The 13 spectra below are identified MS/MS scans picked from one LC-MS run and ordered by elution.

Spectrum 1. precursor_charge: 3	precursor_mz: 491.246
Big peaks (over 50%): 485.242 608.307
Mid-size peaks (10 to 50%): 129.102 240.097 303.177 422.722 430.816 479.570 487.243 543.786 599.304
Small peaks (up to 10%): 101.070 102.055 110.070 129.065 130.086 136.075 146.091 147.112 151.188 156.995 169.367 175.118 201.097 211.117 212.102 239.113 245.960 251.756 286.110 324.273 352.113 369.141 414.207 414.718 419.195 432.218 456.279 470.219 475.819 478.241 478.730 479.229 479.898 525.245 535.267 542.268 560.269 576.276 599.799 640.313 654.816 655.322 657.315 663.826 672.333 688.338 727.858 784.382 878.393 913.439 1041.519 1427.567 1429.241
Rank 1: QQELERQQEQR
Conf.: almost certain
Next best: -
Peaks accounted for: {"175.118": "y1", "303.177": "y2", "432.218": "y3", "560.269": "y4", "688.338": "y5", "422.722": "y6^2", "487.243": "y7^2", "543.786": "y8^2", "608.307": "y9^2", "672.333": "y10^2", "784.382": "b6", "414.207": "y3-H2O", "542.268": "y4-H2O", "478.241": "y7-H2O^2", "478.730": "y7-NH3^2", "535.267": "y8-NH3^2", "599.304": "y9-H2O^2", "599.799": "y9-NH3^2", "663.826": "y10-NH3^2", "239.113": "b2-H2O", "240.097": "b2-NH3", "369.141": "b3-NH3", "576.276": "b9-H2O^2", "640.313": "b10-H2O^2", "101.070": "a1", "485.242": "prec-H2O^3", "102.055": "immonium E", "479.229": "y7-NH3^2 13C"}

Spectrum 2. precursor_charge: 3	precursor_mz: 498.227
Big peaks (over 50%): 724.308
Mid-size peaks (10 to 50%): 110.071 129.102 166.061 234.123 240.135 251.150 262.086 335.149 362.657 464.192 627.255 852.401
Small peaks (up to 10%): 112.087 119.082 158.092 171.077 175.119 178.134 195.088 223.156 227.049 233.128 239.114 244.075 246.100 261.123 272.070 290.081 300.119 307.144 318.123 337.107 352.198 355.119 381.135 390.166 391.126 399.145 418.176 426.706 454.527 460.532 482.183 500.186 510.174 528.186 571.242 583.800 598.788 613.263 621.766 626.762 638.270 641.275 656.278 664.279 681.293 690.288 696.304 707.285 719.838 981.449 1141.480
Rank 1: IHTC(cam)EKPYEC(cam)R
Conf.: almost certain
Next best: -
Peaks accounted for: {"175.119": "y1", "335.149": "y2", "464.192": "y3", "627.255": "y4", "724.308": "y5", "362.657": "y5^2", "852.401": "y6", "426.706": "y6^2", "981.449": "y7", "1141.480": "y8", "571.242": "y8^2", "621.766": "y9^2", "460.532": "y10^3", "251.150": "b2", "352.198": "b3", "641.275": "b5", "158.092": "y1-NH3", "318.123": "y2-NH3", "707.285": "y5-NH3", "681.293": "y10-H2O^2", "223.156": "a2", "233.128": "PY-CO internal", "239.114": "HT internal", "244.075": "TC(cam)-H2O internal", "261.123": "PY internal", "262.086": "TC(cam) internal", "272.070": "C(cam)E-H2O internal", "290.081": "C(cam)E internal", "381.135": "HTC(cam)-H2O internal", "390.166": "PYE internal", "391.126": "TC(cam)E internal", "399.145": "HTC(cam) internal", "418.176": "C(cam)EK internal", "528.186": "HTC(cam)E internal", "110.071": "immonium H", "112.087": "immonium R-NH3"}

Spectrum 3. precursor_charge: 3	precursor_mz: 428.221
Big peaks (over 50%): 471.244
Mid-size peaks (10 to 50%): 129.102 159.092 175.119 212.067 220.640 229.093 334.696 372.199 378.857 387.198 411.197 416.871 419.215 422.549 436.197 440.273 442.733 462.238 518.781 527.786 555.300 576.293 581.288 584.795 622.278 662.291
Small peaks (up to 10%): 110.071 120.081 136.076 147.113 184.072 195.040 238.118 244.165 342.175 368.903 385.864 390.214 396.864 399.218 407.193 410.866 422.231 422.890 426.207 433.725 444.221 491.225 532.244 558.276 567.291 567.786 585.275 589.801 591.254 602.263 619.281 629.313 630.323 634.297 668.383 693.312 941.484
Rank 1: NNLGSEIDHKR
Conf.: almost certain
Next best: -
Peaks accounted for: {"175.119": "y1", "440.273": "y3", "220.640": "y3^2", "555.300": "y4", "668.383": "y5", "334.696": "y5^2", "399.218": "y6^2", "442.733": "y7^2", "941.484": "y8", "471.244": "y8^2", "527.786": "y9^2", "229.093": "b2", "342.175": "b3", "390.214": "y6-H2O^2", "433.725": "y7-H2O^2", "462.238": "y8-H2O^2", "518.781": "y9-H2O^2", "576.293": "y10-NH3^2", "212.067": "b2-NH3", "422.549": "prec-NH3^3", "110.071": "immonium H"}

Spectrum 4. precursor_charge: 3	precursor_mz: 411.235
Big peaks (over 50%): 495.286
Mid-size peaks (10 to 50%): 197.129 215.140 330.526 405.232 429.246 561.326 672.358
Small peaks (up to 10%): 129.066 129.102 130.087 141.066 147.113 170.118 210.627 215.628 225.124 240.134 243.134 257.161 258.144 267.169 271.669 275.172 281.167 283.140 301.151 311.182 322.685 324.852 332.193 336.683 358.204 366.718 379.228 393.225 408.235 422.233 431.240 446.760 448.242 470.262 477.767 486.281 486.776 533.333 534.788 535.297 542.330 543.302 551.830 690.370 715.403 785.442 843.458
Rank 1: ELPGRHLPGQK
Conf.: almost certain
Next best: -
Peaks accounted for: {"147.113": "y1", "275.172": "y2", "332.193": "y3", "429.246": "y4", "542.330": "y5", "271.669": "y5^2", "446.760": "y8^2", "495.286": "y9^2", "330.526": "y9^3", "551.830": "y10^2", "243.134": "b2", "690.370": "b6", "543.302": "b10^2", "129.102": "y1-H2O", "130.087": "y1-NH3", "257.161": "y2-H2O", "258.144": "y2-NH3", "486.776": "y9-NH3^2", "225.124": "b2-H2O", "535.297": "b5-H2O", "672.358": "b6-H2O", "336.683": "b6-H2O^2", "785.442": "b7-H2O", "393.225": "b7-H2O^2", "470.262": "b9-H2O^2", "534.788": "b10-NH3^2", "215.140": "a2", "405.232": "prec-H2O^3", "283.140": "PGQ internal", "311.182": "PGR internal", "448.242": "PGRH internal", "561.326": "PGRHL internal"}

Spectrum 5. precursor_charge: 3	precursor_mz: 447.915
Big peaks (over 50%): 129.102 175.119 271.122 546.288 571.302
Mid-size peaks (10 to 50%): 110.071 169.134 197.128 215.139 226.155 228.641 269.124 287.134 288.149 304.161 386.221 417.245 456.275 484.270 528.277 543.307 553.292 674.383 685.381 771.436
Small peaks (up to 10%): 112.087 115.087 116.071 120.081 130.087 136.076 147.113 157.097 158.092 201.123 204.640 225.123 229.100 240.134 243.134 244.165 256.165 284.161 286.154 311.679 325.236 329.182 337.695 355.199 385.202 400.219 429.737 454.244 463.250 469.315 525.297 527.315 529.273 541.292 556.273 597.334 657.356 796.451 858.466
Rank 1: MRPVSPKEIER
Conf.: almost certain
Next best: -
Peaks accounted for: {"175.119": "y1", "304.161": "y2", "417.245": "y3", "546.288": "y4", "674.383": "y5", "337.695": "y5^2", "771.436": "y6", "386.221": "y6^2", "858.466": "y7", "429.737": "y7^2", "288.149": "b2", "385.202": "b3", "484.270": "b4", "571.302": "b5", "286.154": "b5^2", "796.451": "b7", "463.250": "b8^2", "158.092": "y1-NH3", "287.134": "y2-NH3", "400.219": "y3-NH3", "528.277": "y4-H2O", "657.356": "y5-NH3", "329.182": "y5-NH3^2", "597.334": "y10-NH3^2", "271.122": "b2-NH3", "553.292": "b5-H2O", "454.244": "b8-H2O^2", "456.275": "a4", "543.307": "a5", "169.134": "PV-CO internal", "197.128": "PV internal", "215.139": "EI-CO internal", "225.123": "EI-H2O internal", "226.155": "PK internal", "243.134": "EI internal", "284.161": "PVS internal", "355.199": "PKE internal", "112.087": "immonium R-NH3"}

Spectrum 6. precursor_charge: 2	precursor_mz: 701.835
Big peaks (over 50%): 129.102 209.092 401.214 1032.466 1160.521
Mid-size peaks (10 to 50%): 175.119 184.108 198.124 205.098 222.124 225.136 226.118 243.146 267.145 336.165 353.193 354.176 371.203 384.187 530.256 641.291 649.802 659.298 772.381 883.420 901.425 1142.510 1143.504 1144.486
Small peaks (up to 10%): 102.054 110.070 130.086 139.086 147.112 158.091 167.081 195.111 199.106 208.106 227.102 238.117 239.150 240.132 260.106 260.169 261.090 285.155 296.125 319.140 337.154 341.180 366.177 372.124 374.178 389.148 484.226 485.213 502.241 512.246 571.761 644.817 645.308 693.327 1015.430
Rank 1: NKQMEIEEPER
Conf.: almost certain
Next best: -
Peaks accounted for: {"175.119": "y1", "401.214": "y3", "530.256": "y4", "659.298": "y5", "772.381": "y6", "901.425": "y7", "1032.466": "y8", "1160.521": "y9", "644.817": "y10^2", "243.146": "b2", "371.203": "b3", "502.241": "b4", "158.091": "y1-NH3", "384.187": "y3-NH3", "512.246": "y4-H2O", "641.291": "y5-H2O", "883.420": "y7-H2O", "1015.430": "y8-NH3", "1142.510": "y9-H2O", "1143.504": "y9-NH3", "571.761": "y9-H2O^2", "225.136": "b2-H2O", "226.118": "b2-NH3", "353.193": "b3-H2O", "354.176": "b3-NH3", "485.213": "b4-NH3", "693.327": "prec-NH3^2", "199.106": "EP-CO internal", "209.092": "EP-H2O internal", "227.102": "EP internal", "260.106": "QM internal", "261.090": "ME internal", "389.148": "QME internal", "102.054": "immonium E"}

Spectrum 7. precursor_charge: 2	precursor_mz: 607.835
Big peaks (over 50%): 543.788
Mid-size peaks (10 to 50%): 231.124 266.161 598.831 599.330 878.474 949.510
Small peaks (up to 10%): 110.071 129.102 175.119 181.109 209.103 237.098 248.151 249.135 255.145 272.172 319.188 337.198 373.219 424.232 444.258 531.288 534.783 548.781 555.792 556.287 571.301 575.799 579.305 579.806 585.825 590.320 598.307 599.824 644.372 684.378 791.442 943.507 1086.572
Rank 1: KHASFLSATPR
Conf.: almost certain
Next best: -
Peaks accounted for: {"175.119": "y1", "272.172": "y2", "373.219": "y3", "444.258": "y4", "531.288": "y5", "644.372": "y6", "791.442": "y7", "878.474": "y8", "949.510": "y9", "1086.572": "y10", "543.788": "y10^2", "266.161": "b2", "337.198": "b3", "424.232": "b4", "571.301": "b5", "684.378": "b6", "943.507": "b9", "255.145": "y2-NH3", "534.783": "y10-H2O^2", "248.151": "b2-H2O", "249.135": "b2-NH3", "319.188": "b3-H2O", "598.831": "prec-H2O^2", "181.109": "HA-CO internal", "209.103": "HA internal", "110.071": "immonium H", "599.330": "prec-H2O^2 13C"}

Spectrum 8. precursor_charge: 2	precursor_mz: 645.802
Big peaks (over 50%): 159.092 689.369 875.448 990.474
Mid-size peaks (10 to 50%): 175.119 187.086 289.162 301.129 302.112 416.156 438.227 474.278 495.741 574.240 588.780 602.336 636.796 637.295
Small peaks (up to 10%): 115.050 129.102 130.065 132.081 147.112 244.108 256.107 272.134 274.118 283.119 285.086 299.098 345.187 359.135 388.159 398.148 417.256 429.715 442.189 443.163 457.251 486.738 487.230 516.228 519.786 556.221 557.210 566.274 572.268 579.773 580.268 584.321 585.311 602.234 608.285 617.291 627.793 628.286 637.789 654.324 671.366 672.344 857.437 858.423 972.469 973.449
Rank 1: GGWDWSQGKNR
Conf.: almost certain
Next best: -
Peaks accounted for: {"175.119": "y1", "289.162": "y2", "417.256": "y3", "474.278": "y4", "602.336": "y5", "689.369": "y6", "345.187": "y6^2", "875.448": "y7", "438.227": "y7^2", "990.474": "y8", "495.741": "y8^2", "588.780": "y9^2", "617.291": "y10^2", "115.050": "b2", "301.129": "b3", "416.156": "b4", "602.234": "b5", "272.134": "y2-NH3", "457.251": "y4-NH3", "585.311": "y5-NH3", "672.344": "y6-NH3", "857.437": "y7-H2O", "858.423": "y7-NH3", "429.715": "y7-NH3^2", "972.469": "y8-H2O", "973.449": "y8-NH3", "486.738": "y8-H2O^2", "487.230": "y8-NH3^2", "579.773": "y9-H2O^2", "580.268": "y9-NH3^2", "608.285": "y10-H2O^2", "283.119": "b3-H2O", "398.148": "b4-H2O", "388.159": "a4", "574.240": "a5", "636.796": "prec-H2O^2", "244.108": "GW internal", "256.107": "WS-H2O internal", "274.118": "WS internal", "302.112": "WD internal", "359.135": "GWD internal", "159.092": "immonium W", "637.295": "prec-H2O^2 13C"}

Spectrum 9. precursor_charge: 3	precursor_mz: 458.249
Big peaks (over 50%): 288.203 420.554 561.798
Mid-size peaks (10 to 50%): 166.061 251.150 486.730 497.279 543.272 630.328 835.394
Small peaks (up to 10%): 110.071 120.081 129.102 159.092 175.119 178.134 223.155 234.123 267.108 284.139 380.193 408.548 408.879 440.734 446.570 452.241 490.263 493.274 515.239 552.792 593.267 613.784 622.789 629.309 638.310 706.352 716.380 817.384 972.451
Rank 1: IHELFSRSDIR
Conf.: almost certain
Next best: -
Peaks accounted for: {"175.119": "y1", "288.203": "y2", "490.263": "y4", "440.734": "y7^2", "497.279": "y8^2", "561.798": "y9^2", "630.328": "y10^2", "420.554": "y10^3", "251.150": "b2", "380.193": "b3", "493.274": "b4", "543.272": "b9^2", "552.792": "y9-H2O^2", "223.155": "a2", "452.241": "prec-H2O^3", "267.108": "HE internal", "110.071": "immonium H", "120.081": "immonium F"}

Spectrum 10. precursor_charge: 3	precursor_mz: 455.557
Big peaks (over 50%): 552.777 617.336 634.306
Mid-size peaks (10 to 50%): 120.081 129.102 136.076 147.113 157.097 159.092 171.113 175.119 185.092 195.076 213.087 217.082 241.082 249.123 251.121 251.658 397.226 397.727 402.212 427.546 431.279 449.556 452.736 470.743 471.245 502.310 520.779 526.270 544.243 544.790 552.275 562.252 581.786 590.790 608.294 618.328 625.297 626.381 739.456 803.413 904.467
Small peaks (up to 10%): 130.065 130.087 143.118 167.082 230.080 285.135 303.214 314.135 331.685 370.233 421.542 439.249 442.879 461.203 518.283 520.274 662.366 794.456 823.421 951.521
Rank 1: PSEFTWDAQKR
Conf.: almost certain
Next best: -
Peaks accounted for: {"175.119": "y1", "303.214": "y2", "502.310": "y4", "251.658": "y4^2", "617.336": "y5", "803.413": "y6", "402.212": "y6^2", "904.467": "y7", "452.736": "y7^2", "526.270": "y8^2", "590.790": "y9^2", "634.306": "y10^2", "185.092": "b2", "314.135": "b3", "461.203": "b4", "562.252": "b5", "581.786": "y9-H2O^2", "625.297": "y10-H2O^2", "167.082": "b2-H2O", "544.243": "b5-H2O", "157.097": "a2", "449.556": "prec-H2O^3", "217.082": "SE internal", "249.123": "FT internal", "120.081": "immonium F", "159.092": "immonium W"}

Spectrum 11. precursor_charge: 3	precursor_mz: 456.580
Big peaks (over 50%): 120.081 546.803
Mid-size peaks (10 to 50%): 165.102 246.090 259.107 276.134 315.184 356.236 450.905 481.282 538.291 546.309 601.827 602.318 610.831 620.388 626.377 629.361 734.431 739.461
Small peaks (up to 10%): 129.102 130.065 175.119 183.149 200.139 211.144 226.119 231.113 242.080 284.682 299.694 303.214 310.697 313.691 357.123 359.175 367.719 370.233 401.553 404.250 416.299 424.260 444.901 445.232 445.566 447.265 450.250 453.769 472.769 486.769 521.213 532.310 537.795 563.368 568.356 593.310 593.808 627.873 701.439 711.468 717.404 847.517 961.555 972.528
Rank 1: FQMNINGFLKR
Conf.: almost certain
Next best: -
Peaks accounted for: {"175.119": "y1", "303.214": "y2", "416.299": "y3", "563.368": "y4", "620.388": "y5", "310.697": "y5^2", "734.431": "y6", "367.719": "y6^2", "847.517": "y7", "424.260": "y7^2", "961.555": "y8", "481.282": "y8^2", "546.803": "y9^2", "610.831": "y10^2", "276.134": "b2", "521.213": "b4", "200.139": "y3-NH3^2", "717.404": "y6-NH3", "472.769": "y8-NH3^2", "538.291": "y9-NH3^2", "602.318": "y10-NH3^2", "259.107": "b2-NH3", "450.905": "prec-NH3^3", "246.090": "MN internal", "359.175": "MNI internal", "120.081": "immonium F"}

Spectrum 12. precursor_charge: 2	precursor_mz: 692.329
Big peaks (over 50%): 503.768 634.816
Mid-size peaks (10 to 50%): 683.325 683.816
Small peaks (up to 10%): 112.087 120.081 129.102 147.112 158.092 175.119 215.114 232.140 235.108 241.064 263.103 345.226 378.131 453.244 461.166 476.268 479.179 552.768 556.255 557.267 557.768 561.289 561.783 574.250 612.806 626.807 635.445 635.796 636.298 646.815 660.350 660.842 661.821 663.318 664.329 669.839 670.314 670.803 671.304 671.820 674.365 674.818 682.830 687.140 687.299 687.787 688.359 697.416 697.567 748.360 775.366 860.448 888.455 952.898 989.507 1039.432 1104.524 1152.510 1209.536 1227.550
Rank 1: DFDTLRC(cam)MLGR
Conf.: almost certain
Next best: -
Peaks accounted for: {"175.119": "y1", "232.140": "y2", "345.226": "y3", "476.268": "y4", "636.298": "y5", "453.244": "y7^2", "503.768": "y8^2", "561.289": "y9^2", "634.816": "y10^2", "263.103": "b2", "378.131": "b3", "479.179": "b4", "748.360": "b6", "1039.432": "b8", "1152.510": "b9", "1209.536": "b10", "158.092": "y1-NH3", "215.114": "y2-NH3", "775.366": "y6-NH3", "888.455": "y7-NH3", "989.507": "y8-NH3", "1104.524": "y9-NH3", "552.768": "y9-NH3^2", "461.166": "b4-H2O", "574.250": "b5-H2O", "235.108": "a2", "683.325": "prec-H2O^2", "683.816": "prec-NH3^2", "112.087": "immonium R-NH3", "120.081": "immonium F"}

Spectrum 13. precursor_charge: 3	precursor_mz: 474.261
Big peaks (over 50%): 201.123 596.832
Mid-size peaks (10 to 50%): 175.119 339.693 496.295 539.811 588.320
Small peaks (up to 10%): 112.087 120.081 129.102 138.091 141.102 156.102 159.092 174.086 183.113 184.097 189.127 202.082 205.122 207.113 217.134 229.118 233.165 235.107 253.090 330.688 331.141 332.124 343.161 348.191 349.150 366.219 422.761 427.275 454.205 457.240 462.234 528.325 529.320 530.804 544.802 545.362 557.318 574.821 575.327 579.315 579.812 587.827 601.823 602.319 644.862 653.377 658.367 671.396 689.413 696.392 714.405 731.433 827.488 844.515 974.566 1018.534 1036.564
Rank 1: DLNSFLWTIRR
Conf.: almost certain
Next best: -
Peaks accounted for: {"175.119": "y1", "731.433": "y5", "366.219": "y5^2", "844.515": "y6", "422.761": "y6^2", "496.295": "y7^2", "539.811": "y8^2", "596.832": "y9^2", "653.377": "y10^2", "229.118": "b2", "343.161": "b3", "427.275": "y3-NH3", "528.325": "y4-NH3", "714.405": "y5-NH3", "827.488": "y6-NH3", "974.566": "y7-NH3", "530.804": "y8-H2O^2", "587.827": "y9-H2O^2", "588.320": "y9-NH3^2", "644.862": "y10-NH3^2", "201.123": "a2", "174.086": "NS-CO internal", "202.082": "NS internal", "207.113": "SF-CO internal", "235.107": "SF internal", "331.141": "NSF-H2O internal", "348.191": "SFL internal", "349.150": "NSF internal", "462.234": "LNSF internal", "557.318": "WTIR internal", "112.087": "immonium R-NH3", "120.081": "immonium F", "159.092": "immonium W"}

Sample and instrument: Which fragmentation method? HCD. These are synthetic peptides, not a digest.